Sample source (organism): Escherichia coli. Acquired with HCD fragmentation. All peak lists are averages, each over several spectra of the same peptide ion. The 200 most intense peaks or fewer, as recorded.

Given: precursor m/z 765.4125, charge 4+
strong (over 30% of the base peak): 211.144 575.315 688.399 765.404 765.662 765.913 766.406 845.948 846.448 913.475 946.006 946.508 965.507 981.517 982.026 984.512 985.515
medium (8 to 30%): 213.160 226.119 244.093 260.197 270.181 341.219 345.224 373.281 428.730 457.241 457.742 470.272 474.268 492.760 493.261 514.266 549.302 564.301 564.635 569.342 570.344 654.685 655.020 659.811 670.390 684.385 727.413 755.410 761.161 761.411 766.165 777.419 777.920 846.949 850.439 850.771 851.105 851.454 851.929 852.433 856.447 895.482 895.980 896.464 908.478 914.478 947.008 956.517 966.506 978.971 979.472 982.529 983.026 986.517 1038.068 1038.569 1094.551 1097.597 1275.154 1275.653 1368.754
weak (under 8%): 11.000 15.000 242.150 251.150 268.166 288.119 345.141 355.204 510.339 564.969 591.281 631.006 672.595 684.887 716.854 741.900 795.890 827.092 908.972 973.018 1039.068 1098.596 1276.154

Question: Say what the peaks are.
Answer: int(GAI) at 242.15; int(GEG) at 244.09; int(HL) at 251.15; y2 at 260.20; int(TGE) at 288.12; int(TGEG) at 345.14; b7-18(2+) at 355.20; y3 at 373.28; b8(2+) at 428.73; b9(2+) at 457.24; b9(2+) 13C at 457.74; b4 at 470.27; b10(2+) at 492.76; b10(2+) 13C at 493.26; y4 at 510.34; b11(2+) at 549.30; y15(3+) at 564.30; y15(3+) 13C at 564.64; y15(3+) 13C2 at 564.97; b5 at 569.34; b5 13C at 570.34; y17(3+) at 631.01; y18(3+) at 654.69; y18(3+) 13C at 655.02; b6 at 670.39; y12(2+) at 684.39; y12(2+) 13C at 684.89; b7 at 727.41; y13(2+) at 741.90; parent-17(4+) at 761.16; parent-17(4+) 13C at 761.41; parent(4+) at 765.40; parent(4+) 13C at 765.66; parent(4+) 13C2 at 765.91; parent(4+) 13C3 at 766.17; y14(2+) at 777.42; y14(2+) 13C at 777.92; y15(2+) at 845.95; y15(2+) 13C at 846.45; y15(2+) 13C2 at 846.95; b25(3+) at 850.44; b25(3+) 13C at 850.77; b25(3+) 13C2 at 851.11; b25(3+) 13C3 at 851.45; b8 at 856.45; y16(2+) at 895.48; y16(2+) 13C at 895.98; b9 at 913.48; b9 13C at 914.48; y17(2+) at 946.01; y17(2+) 13C at 946.51; y17(2+) 13C2 at 947.01; a10 at 956.52; y18-17(2+) at 973.02; y18(2+) at 981.52; y18(2+) 13C at 982.03; y18(2+) 13C2 at 982.53; y18(2+) 13C3 at 983.03; b10 at 984.51; b10 13C at 985.52; b10 13C2 at 986.52; y19(2+) at 1038.07; y19(2+) 13C at 1038.57; y19(2+) 13C2 at 1039.07; b11 at 1097.60; b11 13C at 1098.60; b25(2+) at 1275.15; b25(2+) 13C at 1275.65; b25(2+) 13C2 at 1276.15; b14 at 1368.75

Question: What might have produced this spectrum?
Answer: RIEAVTGEGAIATVHADSDRLSEVAHLLK - almost certain, 99%

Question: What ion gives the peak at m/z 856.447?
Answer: At m/z 856.447: b8, corresponding to the first 8 residues (RIEAVTGE), charge 1+.

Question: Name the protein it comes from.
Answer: Alanine--tRNA ligase (alaS, P00957), residues 694 to 722.